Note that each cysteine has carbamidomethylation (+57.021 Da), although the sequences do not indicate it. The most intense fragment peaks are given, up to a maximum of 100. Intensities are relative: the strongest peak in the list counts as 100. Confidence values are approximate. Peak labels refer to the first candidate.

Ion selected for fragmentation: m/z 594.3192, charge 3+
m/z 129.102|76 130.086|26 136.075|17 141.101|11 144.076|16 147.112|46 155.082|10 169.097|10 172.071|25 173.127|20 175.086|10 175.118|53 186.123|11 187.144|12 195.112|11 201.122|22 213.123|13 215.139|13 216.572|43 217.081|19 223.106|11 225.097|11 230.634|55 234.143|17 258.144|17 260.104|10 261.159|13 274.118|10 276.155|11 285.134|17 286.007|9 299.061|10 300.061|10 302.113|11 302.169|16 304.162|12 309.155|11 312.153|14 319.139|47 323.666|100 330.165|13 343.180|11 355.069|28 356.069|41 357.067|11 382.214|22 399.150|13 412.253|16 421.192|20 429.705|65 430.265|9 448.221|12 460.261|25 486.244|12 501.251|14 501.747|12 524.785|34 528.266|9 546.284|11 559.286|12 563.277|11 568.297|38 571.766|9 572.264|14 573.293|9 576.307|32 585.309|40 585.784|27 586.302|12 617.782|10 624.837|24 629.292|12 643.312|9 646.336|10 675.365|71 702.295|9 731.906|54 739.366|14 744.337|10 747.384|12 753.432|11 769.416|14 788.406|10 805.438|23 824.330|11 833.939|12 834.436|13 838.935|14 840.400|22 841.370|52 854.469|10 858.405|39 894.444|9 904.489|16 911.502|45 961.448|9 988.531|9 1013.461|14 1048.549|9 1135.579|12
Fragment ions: 147.11 y_1, 412.25 y_4, 753.43 y_7, 854.47 y_8, 911.50 y_9, 1048.55 y_10, 524.79 y_10^2+, 1135.58 y_11, 568.30 y_11^2+, 624.84 y_12^2+, 675.37 y_13^2+, 731.91 y_14^2+, 805.44 y_15^2+, 833.94 y_16^2+, 172.07 b_2, 319.14 b_3, 129.10 y_1-H2O, 130.09 y_1-NH3, 201.12 y_2-NH3, 559.29 y_11-H2O^2+, 302.11 b_3-NH3, 144.08 a_2, 302.17 internal TIS, 834.44 y_16^2+ isotope
Putative IDs:
1) NGFLTISHGTANRPPAK (99%)
Modified residues: none | Monoisotopic mass: 1779.9380 Da | Bonds covered: 12 of 16 | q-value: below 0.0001

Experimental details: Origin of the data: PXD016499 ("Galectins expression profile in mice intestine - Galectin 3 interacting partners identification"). Species sampled: Mus musculus. Recorded for this sample: strain: C57BL/6; material: jejunum enterocytes. Peptides were generated by digestion with trypsin. The peptide ions were fragmented by HCD.